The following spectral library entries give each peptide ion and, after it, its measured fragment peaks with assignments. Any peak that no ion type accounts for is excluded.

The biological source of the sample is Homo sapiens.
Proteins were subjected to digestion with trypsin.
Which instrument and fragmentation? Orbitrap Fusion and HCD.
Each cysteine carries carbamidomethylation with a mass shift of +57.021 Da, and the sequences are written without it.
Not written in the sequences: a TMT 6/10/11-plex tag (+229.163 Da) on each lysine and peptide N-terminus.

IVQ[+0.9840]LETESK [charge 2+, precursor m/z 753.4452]
230.170|100[whole tag]  315.258|16[a(1)]  343.253|21[b(1)]  376.275|24[y(1)]  414.328|2[a(2)]  442.323|12[b(2)]  463.307|12[y(2)]  543.375|2[a(3)]  571.363|18[b(3)]  592.353|4[y(3)]
684.454|8[b(4)]  693.398|11[y(4)]  744.442|39[parent-18^2+]  785.495|2[a(5)]  804.432|2[y(5)-18]  813.489|9[b(5)]  822.438|7[y(5)]  914.546|4[b(6)]  935.523|9[y(6)]  1043.592|4[b(7)]
1064.568|9[y(7)]  1112.597|7[b(8)-18]  1163.630|12[y(8)]
Estimated confidence: high, 99%